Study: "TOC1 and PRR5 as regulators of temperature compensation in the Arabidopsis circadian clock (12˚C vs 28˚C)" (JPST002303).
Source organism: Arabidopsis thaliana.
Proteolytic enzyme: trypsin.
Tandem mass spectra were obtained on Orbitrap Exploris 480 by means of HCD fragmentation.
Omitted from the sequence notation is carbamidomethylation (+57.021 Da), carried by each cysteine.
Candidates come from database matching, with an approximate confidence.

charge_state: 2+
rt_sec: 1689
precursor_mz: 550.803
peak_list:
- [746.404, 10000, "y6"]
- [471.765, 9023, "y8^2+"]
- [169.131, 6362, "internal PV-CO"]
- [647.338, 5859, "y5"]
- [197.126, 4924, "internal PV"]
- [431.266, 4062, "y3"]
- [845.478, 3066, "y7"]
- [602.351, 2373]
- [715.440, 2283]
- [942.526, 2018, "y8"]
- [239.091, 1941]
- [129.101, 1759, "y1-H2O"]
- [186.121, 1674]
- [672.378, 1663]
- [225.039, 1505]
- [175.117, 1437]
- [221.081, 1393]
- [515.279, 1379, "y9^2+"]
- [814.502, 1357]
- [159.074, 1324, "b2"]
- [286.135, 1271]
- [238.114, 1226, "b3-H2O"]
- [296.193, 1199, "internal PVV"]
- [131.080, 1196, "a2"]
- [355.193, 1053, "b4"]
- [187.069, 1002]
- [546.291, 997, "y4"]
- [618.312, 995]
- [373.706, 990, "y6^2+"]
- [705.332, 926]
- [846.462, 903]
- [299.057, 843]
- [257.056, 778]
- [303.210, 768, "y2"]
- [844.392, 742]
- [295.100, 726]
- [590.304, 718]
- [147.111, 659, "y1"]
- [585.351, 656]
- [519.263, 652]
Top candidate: ASPVVTDQRK
Match confidence: 99%
Mods: none | Elemental formula: C46H81N15O16 | Cleavages seen: 9 of 9 | Protein match: Two-component response regulator-like APRR5 (APRR5, Q6LA42) | Residues: 337-346 | Neutral mass: 1099.591 Da | Termini: one end was not made by the enzyme